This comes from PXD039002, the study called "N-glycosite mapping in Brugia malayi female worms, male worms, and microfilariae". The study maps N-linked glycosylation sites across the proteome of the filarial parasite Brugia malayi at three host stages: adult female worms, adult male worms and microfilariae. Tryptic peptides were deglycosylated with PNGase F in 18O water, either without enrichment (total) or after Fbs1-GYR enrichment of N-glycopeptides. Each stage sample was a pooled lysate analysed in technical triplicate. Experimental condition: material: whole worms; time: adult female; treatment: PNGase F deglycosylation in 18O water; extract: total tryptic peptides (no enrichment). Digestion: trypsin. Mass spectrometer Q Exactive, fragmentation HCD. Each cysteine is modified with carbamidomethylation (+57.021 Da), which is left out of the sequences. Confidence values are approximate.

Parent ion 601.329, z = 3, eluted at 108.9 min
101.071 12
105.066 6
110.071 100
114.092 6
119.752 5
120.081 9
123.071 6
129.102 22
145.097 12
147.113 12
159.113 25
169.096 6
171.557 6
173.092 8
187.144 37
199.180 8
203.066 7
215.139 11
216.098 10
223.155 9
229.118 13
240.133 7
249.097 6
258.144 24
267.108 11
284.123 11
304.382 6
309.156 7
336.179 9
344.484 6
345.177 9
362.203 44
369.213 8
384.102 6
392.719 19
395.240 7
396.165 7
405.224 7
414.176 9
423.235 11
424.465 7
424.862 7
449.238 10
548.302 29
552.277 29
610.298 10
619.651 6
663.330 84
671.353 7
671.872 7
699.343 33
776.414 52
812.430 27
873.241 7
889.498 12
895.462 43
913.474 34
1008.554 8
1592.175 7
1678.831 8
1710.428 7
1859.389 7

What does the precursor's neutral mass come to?
1800.965 Da; that is (m/z − 1.00728) times 3.

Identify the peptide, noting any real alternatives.
TALHEFITILDSVSQK
Conf.: 99%
Other candidates: none

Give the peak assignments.
101.071	imm. Q
110.071	imm. H
120.081	imm. F
129.102	y1-H2O
145.097	a2
147.113	y1
173.092	b2
187.144	IT-CO internal
203.066	DS internal
215.139	IT internal
216.098	SQ internal
229.118	LD internal
249.097	HE-H2O internal
258.144	y2-NH3
267.108	HE internal
345.177	y3-NH3
362.203	y3
395.240	a4
396.165	HEF-H2O internal
405.224	b4-H2O
414.176	HEF internal
423.235	b4
548.302	y5
552.277	b5
663.330	y6
671.353	b12++
699.343	b6
776.414	y7
812.430	b7
889.498	y8
895.462	b8-H2O
913.474	b8
1008.554	b9-H2O